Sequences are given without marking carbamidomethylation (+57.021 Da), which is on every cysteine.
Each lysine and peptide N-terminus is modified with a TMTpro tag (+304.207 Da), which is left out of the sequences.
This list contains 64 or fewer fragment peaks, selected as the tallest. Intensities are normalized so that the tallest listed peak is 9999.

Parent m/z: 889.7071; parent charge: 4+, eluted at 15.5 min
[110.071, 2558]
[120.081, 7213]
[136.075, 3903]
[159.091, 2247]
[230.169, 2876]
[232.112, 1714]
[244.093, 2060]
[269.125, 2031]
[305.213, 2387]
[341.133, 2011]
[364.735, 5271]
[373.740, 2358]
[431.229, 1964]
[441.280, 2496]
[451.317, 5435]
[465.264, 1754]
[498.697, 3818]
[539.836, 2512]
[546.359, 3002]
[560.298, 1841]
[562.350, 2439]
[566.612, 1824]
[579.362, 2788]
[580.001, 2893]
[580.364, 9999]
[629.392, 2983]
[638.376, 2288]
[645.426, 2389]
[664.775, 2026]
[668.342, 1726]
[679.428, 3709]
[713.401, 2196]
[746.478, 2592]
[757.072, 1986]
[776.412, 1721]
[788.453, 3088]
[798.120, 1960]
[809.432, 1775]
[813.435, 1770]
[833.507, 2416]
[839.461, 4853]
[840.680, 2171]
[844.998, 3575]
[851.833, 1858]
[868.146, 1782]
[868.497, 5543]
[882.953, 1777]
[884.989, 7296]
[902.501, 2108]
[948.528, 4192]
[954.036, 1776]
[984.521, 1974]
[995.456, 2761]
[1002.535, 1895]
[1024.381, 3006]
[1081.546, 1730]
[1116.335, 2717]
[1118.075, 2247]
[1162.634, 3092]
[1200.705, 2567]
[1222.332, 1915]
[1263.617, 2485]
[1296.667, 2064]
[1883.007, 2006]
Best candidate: AGLTVSDVDIFEINEAFASQAAYCVEK (confidence 90%)
PTMs: only the fixed ones
Formula: C146[13C]14H249N33[15N]4O51S
Precursor mass error: -3.0 ppm
Intensity explained: 34%
Backbone bonds with an ion: 10 of 26
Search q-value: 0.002
Source protein: 3-ketoacyl-CoA thiolase, peroxisomal (ACAA1, P09110)
Residues: 332-358
Taxon: Homo sapiens
Fragment matches: 451.317 -> y1; 580.364 -> y2; 679.428 -> y3; 839.461 -> y4; 1002.535 -> y5; 546.359 -> b3; 746.478 -> b5; 833.507 -> b6; 948.528 -> b7; 1162.634 -> b9; 562.350 -> y2-H2O; 984.521 -> y5-H2O; 629.392 -> b4-H2O; 120.081 -> Imm-F; 136.075 -> Imm-Y; 305.213 -> cleaved tag

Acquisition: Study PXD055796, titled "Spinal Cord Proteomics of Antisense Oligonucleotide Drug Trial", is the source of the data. The specimen is from Homo sapiens. Recorded for this sample: run type: fraction series; material: spinal cord tissue; extract: high-pH reversed-phase peptide fraction; fraction: 86. Protease for the digest: trypsin. Instrument: Orbitrap Astral, HCD.